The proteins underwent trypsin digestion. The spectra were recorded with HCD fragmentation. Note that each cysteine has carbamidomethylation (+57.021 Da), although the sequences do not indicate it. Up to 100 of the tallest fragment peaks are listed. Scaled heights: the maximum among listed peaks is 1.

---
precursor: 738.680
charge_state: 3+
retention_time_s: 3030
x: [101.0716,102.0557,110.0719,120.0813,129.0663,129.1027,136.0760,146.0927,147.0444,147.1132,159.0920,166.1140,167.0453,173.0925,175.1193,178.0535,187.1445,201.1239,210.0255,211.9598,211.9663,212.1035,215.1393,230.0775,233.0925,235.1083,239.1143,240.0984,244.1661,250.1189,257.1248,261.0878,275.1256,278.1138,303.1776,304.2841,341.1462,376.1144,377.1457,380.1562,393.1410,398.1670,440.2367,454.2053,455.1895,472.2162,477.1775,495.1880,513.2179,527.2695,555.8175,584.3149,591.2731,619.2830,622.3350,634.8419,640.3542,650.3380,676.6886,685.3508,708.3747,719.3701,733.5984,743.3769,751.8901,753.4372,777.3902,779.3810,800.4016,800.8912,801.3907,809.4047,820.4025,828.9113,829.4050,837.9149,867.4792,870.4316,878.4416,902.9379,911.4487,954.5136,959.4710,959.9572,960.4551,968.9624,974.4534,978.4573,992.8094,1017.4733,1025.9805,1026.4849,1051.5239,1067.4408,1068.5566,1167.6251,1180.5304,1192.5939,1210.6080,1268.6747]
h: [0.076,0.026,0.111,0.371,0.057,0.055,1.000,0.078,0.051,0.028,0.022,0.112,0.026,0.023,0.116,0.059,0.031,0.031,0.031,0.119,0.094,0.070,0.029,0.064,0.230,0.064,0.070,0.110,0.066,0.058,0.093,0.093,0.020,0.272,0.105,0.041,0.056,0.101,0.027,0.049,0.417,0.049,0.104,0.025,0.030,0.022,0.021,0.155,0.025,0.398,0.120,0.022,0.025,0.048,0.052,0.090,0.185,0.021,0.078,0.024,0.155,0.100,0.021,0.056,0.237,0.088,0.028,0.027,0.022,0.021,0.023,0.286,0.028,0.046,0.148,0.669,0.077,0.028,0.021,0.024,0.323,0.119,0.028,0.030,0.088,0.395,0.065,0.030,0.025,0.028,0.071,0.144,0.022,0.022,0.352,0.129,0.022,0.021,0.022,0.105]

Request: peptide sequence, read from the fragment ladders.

The 3+ precursor ion, m/z 738.680, has neutral mass 2213.018 Da.

From a start of water plus a proton (19.018), the y ions read from the C-terminal end:
y1 175.1193: +156.1015 = R
y2 303.1776: +128.0583 = Q
y3 440.2367: +137.0591 = H
y4 527.2695: +87.0328 = S
y5 640.3542: +113.0847 = L/I
y6 753.4372: +113.0830 = L/I
y7 867.4792: +114.0420 = N
y8 954.5136: +87.0344 = S
y9 1068.5566: +114.0430 = N
y10 1167.6251: +99.0685 = V
y11 1268.6747: +101.0496 = T
From the last y ion to the intact peptide (MH+): 945.35 = a gap of unknown composition

b-ion ladder, read starting at the N-terminus, from a single proton (1.007):
b2 278.1138: +277.1065 = a mass that would fit N + Y
b3 393.1410: +115.0272 = D

Across the two ladders, b 393.1410 to the complement of y 1268.6747: 553.22 = a gap of unknown composition

Result: <277.1065>D<553.22>TVNSNLLSHQR, incomplete where a mass is shown. Mass does not tell L from I, so L stands for either.

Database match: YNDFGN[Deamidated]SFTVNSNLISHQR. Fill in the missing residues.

277.1065 = YN (calculated 277.106)
553.22 = FGN[Deamidated]SF (calculated 553.217)
Whole peptide: calculated 2213.014 Da, measured 2213.018.

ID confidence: secure, 99%
Fragment assignments:
mz,ion
101.0716,immonium Q
110.0719,immonium H
120.0813,immonium F
136.0760,immonium Y
175.1193,y1
201.1239,internal-TV
230.0775,internal-ND
235.1083,internal-SF
250.1189,a2
261.0878,b2-NH3
278.1138,b2
303.1776,y2
376.1144,b3-NH3
377.1457,internal-NDF
393.1410,b3
440.2367,y3
527.2695,y4
584.3149,y10++
634.8419,y11++
640.3542,y5
708.3747,y12++
743.3769,y13-NH3++
751.8901,y13++
753.4372,y6
800.4016,y14-H2O++
800.8912,y14-NH3++
801.3907,y14-NH3++ isotope
809.4047,y14++
828.9113,y15-H2O++
829.4050,y15-NH3++
837.9149,y15++
867.4792,y7
902.9379,y16-NH3++
911.4487,y16++
954.5136,y8
959.9572,y17-H2O++
960.4551,y17-NH3++
968.9624,y17++
1017.4733,y18-NH3++
1025.9805,y18++
1026.4849,y18++ isotope
1051.5239,y9-NH3
1068.5566,y9
1167.6251,y10
1268.6747,y11